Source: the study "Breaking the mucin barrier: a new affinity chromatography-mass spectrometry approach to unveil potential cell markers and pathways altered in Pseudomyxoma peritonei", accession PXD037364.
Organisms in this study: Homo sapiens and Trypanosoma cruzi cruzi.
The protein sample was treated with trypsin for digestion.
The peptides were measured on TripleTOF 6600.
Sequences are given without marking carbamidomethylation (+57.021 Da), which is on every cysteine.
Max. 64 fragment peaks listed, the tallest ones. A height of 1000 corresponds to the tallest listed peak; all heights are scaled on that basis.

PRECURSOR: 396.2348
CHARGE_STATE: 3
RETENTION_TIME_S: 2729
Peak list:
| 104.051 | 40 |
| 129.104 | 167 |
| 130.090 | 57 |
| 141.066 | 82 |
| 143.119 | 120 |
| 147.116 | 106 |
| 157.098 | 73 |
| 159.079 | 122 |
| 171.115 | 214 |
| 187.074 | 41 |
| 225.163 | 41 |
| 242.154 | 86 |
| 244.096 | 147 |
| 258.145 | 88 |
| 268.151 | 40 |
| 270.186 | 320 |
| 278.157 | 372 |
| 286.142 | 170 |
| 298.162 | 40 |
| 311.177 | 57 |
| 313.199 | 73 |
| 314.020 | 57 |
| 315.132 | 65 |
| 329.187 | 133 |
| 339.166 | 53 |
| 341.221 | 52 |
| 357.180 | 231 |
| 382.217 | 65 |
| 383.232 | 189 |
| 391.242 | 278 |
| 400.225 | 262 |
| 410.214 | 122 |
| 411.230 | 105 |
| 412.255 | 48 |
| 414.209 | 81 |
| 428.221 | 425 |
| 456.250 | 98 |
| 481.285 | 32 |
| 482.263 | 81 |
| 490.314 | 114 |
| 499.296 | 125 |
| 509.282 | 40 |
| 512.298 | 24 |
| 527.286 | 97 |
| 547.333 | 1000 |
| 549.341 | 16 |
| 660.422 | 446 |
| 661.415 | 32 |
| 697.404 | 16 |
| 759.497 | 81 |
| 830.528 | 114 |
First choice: ADGLAVIGVLMK [99%]
Chemical formula: C53H95N13O15S; Monoisotopic mass: 1185.6791 Da; Matched intensity: 78%; Cleavages seen: 10 of 11; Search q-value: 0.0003; Protein: Carbonic anhydrase 1 (CA1, P00915); Residues: 139-150; Measured neutral mass: 1185.683 Da; Order not fixed by the main ion series: A1-D2
What each peak is: 129.10 y1-H2O | 130.09 y1-NH3 | 143.12 int(GL-CO) | 147.12 y1 | 157.10 int(GV) | 159.08 a2 | 171.12 int(GL) | 187.07 b2 | 242.15 int(GLA) | 244.10 b3 | 270.19 int(VIG) | 278.16 y2 | 286.14 int(DGL) | 329.19 a4 | 339.17 b4-H2O | 341.22 int(GLAV) | 357.18 b4 | 391.24 y3 | 400.23 a5 | 428.22 b5 | 490.31 y4 | 499.30 a6 | 509.28 b6-H2O | 527.29 b6 | 547.33 y5 | 660.42 y6 | 697.40 b8 | 830.53 y8